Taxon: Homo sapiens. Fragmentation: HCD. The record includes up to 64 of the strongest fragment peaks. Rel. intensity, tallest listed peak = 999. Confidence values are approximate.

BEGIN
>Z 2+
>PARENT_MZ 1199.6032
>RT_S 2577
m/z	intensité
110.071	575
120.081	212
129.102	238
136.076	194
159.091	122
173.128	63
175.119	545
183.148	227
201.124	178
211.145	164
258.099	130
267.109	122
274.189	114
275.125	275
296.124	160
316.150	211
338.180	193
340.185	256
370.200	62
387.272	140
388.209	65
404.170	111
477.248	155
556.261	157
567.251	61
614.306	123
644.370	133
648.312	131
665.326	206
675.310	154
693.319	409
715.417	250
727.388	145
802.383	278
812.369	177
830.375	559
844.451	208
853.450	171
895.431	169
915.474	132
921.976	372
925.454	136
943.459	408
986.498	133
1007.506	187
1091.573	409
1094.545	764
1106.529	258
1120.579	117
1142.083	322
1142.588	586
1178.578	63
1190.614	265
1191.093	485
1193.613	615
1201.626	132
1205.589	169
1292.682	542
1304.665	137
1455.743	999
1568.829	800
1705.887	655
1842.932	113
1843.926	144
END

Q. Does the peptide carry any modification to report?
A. No.

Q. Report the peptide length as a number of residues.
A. The peptide is 21 residues long.

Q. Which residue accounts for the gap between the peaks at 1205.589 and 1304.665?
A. The residue mass of valine (V) is 99.068, which matches the gap of 99.076.

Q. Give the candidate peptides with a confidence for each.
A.
* DTPLEHHLYVVSYEAAGEIVR - near certain

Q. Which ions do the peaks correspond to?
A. 110.071 [immonium H] | 136.076 [immonium Y] | 175.119 [y1] | 183.148 [internal-PL-CO] | 211.145 [internal-PL] | 267.109 [internal-EH] | 274.189 [y2] | 275.125 [internal-HH] | 296.124 [b3-H2O] | 340.185 [internal-PLE] | 387.272 [y3] | 388.209 [internal-HHL] | 404.170 [internal-EHH] | 477.248 [internal-PLEH] | 556.261 [b5] | 614.306 [internal-PLEHH] | 644.370 [y6] | 665.326 [a6] | 675.310 [b6-H2O] | 693.319 [b6] | 715.417 [y7] | 727.388 [internal-PLEHHL] | 802.383 [a7] | 812.369 [b7-H2O] | 830.375 [b7] | 844.451 [y8] | 853.450 [y15(2+)] | 921.976 [y16(2+)] | 925.454 [b8-H2O] | 943.459 [b8] | 986.498 [y17(2+)] | 1007.506 [y9] | 1091.573 [y19(2+)] | 1094.545 [y10] | 1106.529 [b9] | 1142.083 [y20(2+)] | 1142.588 [y20(2+) isotope] | 1190.614 [precursor-H2O(2+)] | 1191.093 [precursor-NH3(2+)] | 1193.613 [y11] | 1205.589 [b10] | 1292.682 [y12] | 1304.665 [b11] | 1455.743 [y13] | 1568.829 [y14] | 1705.887 [y15] | 1842.932 [y16] | 1843.926 [y16 isotope]